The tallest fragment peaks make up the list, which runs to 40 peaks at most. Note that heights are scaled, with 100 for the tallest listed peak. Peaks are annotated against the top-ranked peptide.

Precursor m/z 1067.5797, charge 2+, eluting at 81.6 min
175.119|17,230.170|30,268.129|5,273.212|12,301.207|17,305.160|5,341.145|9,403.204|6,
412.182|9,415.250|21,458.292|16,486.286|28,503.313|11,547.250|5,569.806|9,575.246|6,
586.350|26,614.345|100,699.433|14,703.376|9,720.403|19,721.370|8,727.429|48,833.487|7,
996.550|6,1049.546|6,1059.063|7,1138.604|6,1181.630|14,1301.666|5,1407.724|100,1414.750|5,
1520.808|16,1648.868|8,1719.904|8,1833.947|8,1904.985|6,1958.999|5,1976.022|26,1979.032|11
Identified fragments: 614.35 [b(4)]; 1407.72 [y(12)]; 727.43 [b(5)]; 230.17 [intact tag]; 486.29 [b(3)]; 586.35 [a(4)]; 415.25 [b(2)]; 720.40 [y(6)]; 175.12 [y(1)]; 301.21 [b(1)]; 1520.81 [y(13)]; 458.29 [a(3)]; 699.43 [a(5)]; 1181.63 [y(10)]; 273.21 [a(1)]; 703.38 [y(6)-NH3]; 412.18 [int(PENA)]; 341.15 [int(PEN)]; 1648.87 [y(14)]; 1719.90 [y(15)]; 1833.95 [y(16)]; 833.49 [y(7)]; 1059.06 [parent-NH3²⁺]; 575.25 [int(PENAY)]; 1138.60 [b(9)]; 996.55 [y(8)]; 305.16 [y(2)-NH3]; 1414.75 [b(11)]; 1301.67 [b(10)]
Interpretation: (+229.16)-ANAQIPENAYLPTSIFR
Estimated confidence: 99%
Other candidates: none close
Mods: a TMT 6/10/11-plex tag on the N-terminus | Elemental formula: C94[13C]4H153N24[15N]O28 | Precursor error: +1.3 ppm | Explained intensity: 85% | Cleavages seen: 10 of 16 | Protein: LD41821p (TwdlL, Q9VBD9) | Observed mass: 2133.145 Da | Order not shown by the fragments: P6-E7, N8-A9, P12-F16

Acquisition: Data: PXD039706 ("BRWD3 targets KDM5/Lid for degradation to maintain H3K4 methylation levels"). Sample organism: Drosophila melanogaster. The sample: material: embryos; time: 18-24 h after egg laying; extract: anti-HA immunoprecipitation; mixed conditions: BRWD3-HA IP and Oregon-R control IP, 3 replicates each. Protease: trypsin. Instrument and fragmentation method: Orbitrap Fusion, HCD.